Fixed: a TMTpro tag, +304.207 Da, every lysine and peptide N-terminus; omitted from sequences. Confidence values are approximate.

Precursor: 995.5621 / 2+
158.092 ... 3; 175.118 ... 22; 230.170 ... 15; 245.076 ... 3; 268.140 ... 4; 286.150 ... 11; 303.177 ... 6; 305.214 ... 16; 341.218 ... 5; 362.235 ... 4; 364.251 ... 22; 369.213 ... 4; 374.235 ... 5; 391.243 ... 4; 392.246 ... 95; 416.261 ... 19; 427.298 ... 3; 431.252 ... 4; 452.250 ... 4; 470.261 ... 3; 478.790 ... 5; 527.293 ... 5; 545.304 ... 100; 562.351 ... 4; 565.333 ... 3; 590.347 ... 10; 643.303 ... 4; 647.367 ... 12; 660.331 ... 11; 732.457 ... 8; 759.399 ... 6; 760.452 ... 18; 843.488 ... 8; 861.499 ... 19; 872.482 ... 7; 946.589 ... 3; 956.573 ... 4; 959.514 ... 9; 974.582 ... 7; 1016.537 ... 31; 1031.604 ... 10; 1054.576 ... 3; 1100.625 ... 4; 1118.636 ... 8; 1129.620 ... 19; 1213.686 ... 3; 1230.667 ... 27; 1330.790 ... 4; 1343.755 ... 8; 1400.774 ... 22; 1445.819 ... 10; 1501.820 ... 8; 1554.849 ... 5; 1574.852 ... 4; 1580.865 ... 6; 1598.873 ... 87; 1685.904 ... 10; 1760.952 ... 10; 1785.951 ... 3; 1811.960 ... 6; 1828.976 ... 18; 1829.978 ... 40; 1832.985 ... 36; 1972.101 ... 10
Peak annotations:
y1	175.118
y2	303.177
y3	416.261
y4	545.304
y5	660.331
y6	759.399
y7	872.482
y8	959.514
y9	1016.537
y10	1129.620
y11	1230.667
y12	1343.755
y13	1400.774
y14	1501.820
y15	1598.873
b1	392.246
b3	590.347
b4	647.367
b5	760.452
b6	861.499
b7	974.582
b8	1031.604
b9	1118.636
b11	1330.790
b12	1445.819
b13	1574.852
y1-NH3	158.092
y2-NH3	286.150
y4-H2O	527.293
y5-NH3	643.303
y15-H2O	1580.865
b6-H2O	843.488
b7-H2O	956.573
b9-H2O	1100.625
a1	364.251
a3	562.351
a5	732.457
a7	946.589
DE internal	245.076
PTGL internal	369.213
PTGLT internal	470.261
intact tag	305.214
Peptide candidates:
1. SPTGLTLGSLVDEIQR (confidence 99%)
Molecular formula: C80[13C]7H149N21[15N]2O29 | Theoretical neutral mass: 1989.1067 Da | Mass error: +1.5 ppm | Intensity explained: 78% | Bonds covered: 15 of 15 | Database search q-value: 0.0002 | From protein: Peroxisomal bifunctional enzyme (Ehhadh, Q9DBM2) | Neutral mass: 1989.110 Da

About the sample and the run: The sample derives from Mus musculus. Experimental condition: strain: C57BL/6J; genotype: wild type; mixed in run: ages 6, 15, 24 and 30 months. The protease used was trypsin. Which instrument? Orbitrap Fusion Lumos.